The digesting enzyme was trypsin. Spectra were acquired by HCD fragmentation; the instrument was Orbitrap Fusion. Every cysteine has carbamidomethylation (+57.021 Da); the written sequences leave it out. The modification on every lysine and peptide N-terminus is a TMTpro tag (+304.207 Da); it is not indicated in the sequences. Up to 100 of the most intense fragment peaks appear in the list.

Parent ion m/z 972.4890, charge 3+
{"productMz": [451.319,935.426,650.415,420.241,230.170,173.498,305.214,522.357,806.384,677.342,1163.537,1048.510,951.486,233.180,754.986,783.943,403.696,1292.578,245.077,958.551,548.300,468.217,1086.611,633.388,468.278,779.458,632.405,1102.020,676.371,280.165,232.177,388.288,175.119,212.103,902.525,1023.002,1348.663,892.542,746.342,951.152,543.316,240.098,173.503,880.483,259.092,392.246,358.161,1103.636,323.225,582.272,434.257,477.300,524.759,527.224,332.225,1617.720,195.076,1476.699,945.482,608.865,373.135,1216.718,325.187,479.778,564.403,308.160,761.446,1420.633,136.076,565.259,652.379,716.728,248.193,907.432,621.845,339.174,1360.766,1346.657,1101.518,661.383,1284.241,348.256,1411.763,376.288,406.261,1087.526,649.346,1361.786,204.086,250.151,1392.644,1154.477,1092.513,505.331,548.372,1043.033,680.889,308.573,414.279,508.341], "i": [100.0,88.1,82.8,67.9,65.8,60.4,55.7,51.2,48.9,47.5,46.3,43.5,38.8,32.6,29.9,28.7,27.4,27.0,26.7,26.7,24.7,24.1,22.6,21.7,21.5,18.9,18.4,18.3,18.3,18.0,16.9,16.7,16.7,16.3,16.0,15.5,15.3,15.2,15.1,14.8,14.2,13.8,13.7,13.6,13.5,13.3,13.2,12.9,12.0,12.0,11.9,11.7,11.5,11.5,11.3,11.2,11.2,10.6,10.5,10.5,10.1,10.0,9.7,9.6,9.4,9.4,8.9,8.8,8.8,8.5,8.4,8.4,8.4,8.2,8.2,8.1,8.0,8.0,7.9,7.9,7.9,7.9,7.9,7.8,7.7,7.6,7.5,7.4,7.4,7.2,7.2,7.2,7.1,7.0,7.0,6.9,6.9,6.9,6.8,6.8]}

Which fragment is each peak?
cleaved tag	305.214
internal ELD	358.161
internal DEQ	373.135
a1	392.246
b1	420.241
y1	451.319
y2-NH3	505.331
y2	522.357
b2	548.300
y3-H2O	632.405
y3-NH3	633.388
a3	649.346
y3	650.415
b3	677.342
y4-H2O	761.446
y4	779.458
b4	806.384
y5	892.542
a5	907.432
b5	935.426
precursor-CH4SO 3+	951.152
precursor-CH4SO 3+ 13C	951.486
b6	1048.510
y7-CH4SO	1103.636
b7	1163.537
y8-CH4SO	1216.718
b8	1292.578
y10-CH4SO	1360.766
a9	1392.644
b9	1420.633
b12-H2O	1617.720

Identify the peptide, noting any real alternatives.
DQEEELDEQAGSIQM[Oxidation]LEQAK, almost certain, 99%